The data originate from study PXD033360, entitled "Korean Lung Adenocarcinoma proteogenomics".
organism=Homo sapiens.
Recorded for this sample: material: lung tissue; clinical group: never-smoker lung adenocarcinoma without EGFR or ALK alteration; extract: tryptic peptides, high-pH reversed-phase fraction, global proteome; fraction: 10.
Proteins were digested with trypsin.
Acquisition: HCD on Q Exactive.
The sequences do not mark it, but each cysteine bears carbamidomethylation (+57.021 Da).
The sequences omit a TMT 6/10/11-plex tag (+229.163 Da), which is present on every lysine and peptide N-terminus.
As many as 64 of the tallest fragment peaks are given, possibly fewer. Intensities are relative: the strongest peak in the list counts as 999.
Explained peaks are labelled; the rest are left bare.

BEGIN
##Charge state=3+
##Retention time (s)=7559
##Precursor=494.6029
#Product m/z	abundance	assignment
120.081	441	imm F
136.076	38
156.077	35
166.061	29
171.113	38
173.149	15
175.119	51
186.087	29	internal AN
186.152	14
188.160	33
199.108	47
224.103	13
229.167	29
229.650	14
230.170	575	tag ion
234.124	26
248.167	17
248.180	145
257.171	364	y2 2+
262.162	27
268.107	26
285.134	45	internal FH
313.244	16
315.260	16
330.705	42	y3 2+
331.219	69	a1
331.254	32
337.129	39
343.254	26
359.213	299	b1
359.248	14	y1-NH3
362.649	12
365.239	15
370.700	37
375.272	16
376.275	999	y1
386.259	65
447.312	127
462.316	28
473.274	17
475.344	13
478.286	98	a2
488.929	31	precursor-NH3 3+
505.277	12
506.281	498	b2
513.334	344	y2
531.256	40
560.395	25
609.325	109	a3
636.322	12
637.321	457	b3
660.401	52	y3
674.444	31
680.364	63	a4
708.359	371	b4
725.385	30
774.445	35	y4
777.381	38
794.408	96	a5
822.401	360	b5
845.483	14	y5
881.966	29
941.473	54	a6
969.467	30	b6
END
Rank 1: EFMANFHK
Confidence: 0.99
Modifications: only the fixed ones | Monoisotopic mass: 1480.7903 Da | Precursor mass error: -2.3 ppm | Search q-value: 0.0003 | Protein: Beta-1,4-galactosyltransferase 4 (B4GALT4, O60513) | Location: 46-53 | Residues whose order the peaks leave open: none